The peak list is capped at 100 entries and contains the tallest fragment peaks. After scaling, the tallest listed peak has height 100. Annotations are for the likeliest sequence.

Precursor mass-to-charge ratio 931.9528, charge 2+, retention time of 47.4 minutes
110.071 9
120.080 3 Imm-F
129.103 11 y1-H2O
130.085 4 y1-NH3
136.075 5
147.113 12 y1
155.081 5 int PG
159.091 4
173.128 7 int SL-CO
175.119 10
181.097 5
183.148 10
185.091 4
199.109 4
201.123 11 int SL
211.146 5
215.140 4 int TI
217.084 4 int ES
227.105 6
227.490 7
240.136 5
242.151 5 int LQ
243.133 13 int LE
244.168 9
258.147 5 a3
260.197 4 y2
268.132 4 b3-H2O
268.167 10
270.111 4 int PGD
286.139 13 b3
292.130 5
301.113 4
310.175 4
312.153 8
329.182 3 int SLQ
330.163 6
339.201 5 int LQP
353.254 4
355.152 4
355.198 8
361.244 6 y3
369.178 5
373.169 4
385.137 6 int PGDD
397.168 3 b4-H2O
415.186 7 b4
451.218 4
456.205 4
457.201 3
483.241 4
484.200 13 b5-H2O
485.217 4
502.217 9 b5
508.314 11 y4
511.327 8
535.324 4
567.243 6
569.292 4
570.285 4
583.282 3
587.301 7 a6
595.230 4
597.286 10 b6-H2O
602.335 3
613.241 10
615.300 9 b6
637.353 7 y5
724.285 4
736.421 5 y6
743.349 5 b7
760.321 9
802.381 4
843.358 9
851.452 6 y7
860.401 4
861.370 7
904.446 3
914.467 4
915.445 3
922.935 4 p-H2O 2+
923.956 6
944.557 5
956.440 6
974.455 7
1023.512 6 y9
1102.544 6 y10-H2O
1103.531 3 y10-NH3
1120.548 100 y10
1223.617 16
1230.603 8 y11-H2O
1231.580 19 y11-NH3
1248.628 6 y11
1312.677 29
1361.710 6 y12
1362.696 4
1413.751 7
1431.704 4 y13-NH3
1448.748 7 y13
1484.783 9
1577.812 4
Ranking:
* GDLESLQPGDDVEFTIK [firm]
Modifications: none
Elemental formula: C81H127N19O31
Precursor mass error: -1.9 ppm
Order not shown by the fragments: G1-L3, G9-D10

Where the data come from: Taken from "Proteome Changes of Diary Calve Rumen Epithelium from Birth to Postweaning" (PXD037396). Sample origin: Bos taurus. Experimental condition: strain: Holstein; material: rumen epithelium. Cleavage enzyme: trypsin. Instrument used: Q Exactive HF. Fragmentation used: HCD.